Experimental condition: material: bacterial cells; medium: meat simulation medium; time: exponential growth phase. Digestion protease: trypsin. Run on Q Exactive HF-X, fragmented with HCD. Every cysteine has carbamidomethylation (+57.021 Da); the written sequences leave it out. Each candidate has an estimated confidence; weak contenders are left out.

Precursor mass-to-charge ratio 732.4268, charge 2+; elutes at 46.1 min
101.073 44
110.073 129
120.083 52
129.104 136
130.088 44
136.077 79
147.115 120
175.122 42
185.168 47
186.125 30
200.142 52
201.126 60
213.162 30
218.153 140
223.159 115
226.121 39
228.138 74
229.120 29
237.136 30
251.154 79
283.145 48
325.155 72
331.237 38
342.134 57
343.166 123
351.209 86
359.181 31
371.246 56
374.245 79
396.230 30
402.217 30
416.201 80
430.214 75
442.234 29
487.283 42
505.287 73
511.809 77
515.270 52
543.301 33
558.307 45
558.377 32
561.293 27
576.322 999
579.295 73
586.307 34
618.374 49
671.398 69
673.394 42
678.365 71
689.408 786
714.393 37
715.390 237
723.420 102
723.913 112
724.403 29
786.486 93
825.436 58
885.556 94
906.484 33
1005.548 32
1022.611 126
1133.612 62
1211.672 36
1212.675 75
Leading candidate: EVNVHVIDVQIAK
Estimated confidence: 99%
Other candidates: n/a
PTMs: none; Formula: C65H110N18O20; Matched intensity: 36%; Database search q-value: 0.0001; Protein: Asp23/Gls24 family envelope stress response protein (BTBSAS_100034, A0A1D2KQA6); Stretches of unproven order: E1-V2
Labelled peaks: 101.07 (immonium Q), 110.07 (immonium H), 129.10 (y1-18), 130.09 (y1-17), 147.12 (y1), 200.14 (y2-18), 201.13 (a2), 218.15 (y2), 229.12 (b2), 325.16 (b3-18), 331.24 (y3), 343.17 (b3), 396.23 (b7(2+)), 442.23 (b4), 511.81 (y9(2+)), 558.31 (b10-18(2+)), 561.29 (b5-18), 579.30 (b5), 618.37 (y11(2+)), 673.39 (y6), 678.37 (b6), 723.42 (parent-18(2+)), 723.91 (parent-17(2+)), 786.49 (y7), 885.56 (y8), 906.48 (b8), 1005.55 (b9), 1022.61 (y9), 1133.61 (b10)